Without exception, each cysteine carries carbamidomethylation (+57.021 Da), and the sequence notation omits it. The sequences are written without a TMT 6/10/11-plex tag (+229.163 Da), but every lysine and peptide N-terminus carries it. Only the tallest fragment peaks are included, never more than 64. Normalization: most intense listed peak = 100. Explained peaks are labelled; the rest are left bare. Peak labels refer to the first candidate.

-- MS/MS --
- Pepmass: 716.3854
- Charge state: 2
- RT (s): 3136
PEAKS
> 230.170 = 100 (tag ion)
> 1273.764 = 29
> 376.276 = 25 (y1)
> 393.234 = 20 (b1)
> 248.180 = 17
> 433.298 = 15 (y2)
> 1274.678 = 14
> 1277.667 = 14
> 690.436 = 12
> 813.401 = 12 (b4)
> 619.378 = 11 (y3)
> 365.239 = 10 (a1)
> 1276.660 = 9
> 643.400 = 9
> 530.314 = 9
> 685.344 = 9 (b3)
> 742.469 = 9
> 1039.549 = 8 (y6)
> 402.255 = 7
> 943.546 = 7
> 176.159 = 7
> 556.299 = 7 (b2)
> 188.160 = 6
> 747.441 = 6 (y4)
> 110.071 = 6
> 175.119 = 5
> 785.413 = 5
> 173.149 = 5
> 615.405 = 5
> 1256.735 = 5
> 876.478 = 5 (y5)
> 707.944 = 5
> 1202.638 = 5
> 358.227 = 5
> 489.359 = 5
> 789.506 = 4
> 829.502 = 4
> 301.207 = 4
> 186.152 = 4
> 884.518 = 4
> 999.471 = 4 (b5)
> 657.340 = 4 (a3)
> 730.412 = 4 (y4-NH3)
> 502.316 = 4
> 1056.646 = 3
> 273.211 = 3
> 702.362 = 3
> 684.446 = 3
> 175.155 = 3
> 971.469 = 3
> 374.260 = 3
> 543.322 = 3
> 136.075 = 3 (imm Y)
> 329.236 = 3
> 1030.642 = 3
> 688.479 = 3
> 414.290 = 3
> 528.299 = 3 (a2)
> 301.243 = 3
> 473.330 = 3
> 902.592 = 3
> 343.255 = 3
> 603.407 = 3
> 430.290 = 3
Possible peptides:
#1 YYEQWGK	secure
Modifications: only the fixed ones
Molecular formula: C63[13C]8H100N12[15N]2O17
Calculated monoisotopic mass: 1430.7600 Da
Explained intensity: 47%
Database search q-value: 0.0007
Measured neutral mass: 1430.756 Da
Termini: one end was not made by the enzyme

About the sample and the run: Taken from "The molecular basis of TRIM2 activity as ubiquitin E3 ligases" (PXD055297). Species in the dataset: Homo sapiens and Mus musculus. Sample conditions: method: TMT isobaric labelling, high pH reversed-phase fractionation, nanoLC-MS/MS DDA; fraction: fraction 3. Proteins were proteolysed with trypsin. Peptide fragmentation: HCD.